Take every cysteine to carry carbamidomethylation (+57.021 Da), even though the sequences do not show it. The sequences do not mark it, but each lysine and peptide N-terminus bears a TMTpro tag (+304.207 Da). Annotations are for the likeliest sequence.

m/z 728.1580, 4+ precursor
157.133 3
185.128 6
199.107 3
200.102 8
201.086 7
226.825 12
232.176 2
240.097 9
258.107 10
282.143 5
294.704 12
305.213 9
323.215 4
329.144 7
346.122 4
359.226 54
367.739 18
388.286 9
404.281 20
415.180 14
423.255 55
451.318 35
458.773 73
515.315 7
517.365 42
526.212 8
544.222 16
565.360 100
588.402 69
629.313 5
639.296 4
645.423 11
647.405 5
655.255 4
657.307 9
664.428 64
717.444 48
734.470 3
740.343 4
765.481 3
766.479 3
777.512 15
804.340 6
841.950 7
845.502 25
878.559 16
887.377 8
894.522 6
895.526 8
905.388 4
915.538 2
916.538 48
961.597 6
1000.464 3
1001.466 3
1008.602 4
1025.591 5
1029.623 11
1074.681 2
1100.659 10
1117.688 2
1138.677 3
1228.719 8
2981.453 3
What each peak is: {"y(2)": 565.360, "b(3)": 588.402, "y(3)": 664.428, "b(4)": 717.444, "b(6)": 916.538, "b(2)": 517.365, "y(1)": 451.318, "b(5)": 845.502, "b(1)": 404.281, "internal PTTDE": 544.222, "y(5)": 878.559, "y(4)": 777.512, "internal PTTD": 415.180, "b(7)": 1029.623, "internal EQ": 258.107, "b(8)": 1100.659, "internal PTTDEL": 657.307, "intact tag": 305.213, "internal EQ-H2O": 240.097, "internal QA": 200.102, "b(9)": 1228.719, "internal AE": 201.086, "internal AEQ": 329.144, "y(6)-CH4SO": 961.597, "internal LA": 185.128, "y(6)": 1025.591, "y(3)-NH3": 647.405, "internal TDE": 346.122, "internal LA-CO": 157.133, "y(7)": 1138.677, "internal PT": 199.107, "y(7)-CH4SO": 1074.681}
Putative IDs: {"VLAEQALAQPTTDELM(ox)TLVNK": "99%"}
Theoretical neutral mass: 2908.6077 Da; Error: -1.6 ppm; Cleavages seen: 16 of 20

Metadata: Proteins were subjected to digestion with trypsin. MS instrument: Orbitrap Fusion Lumos.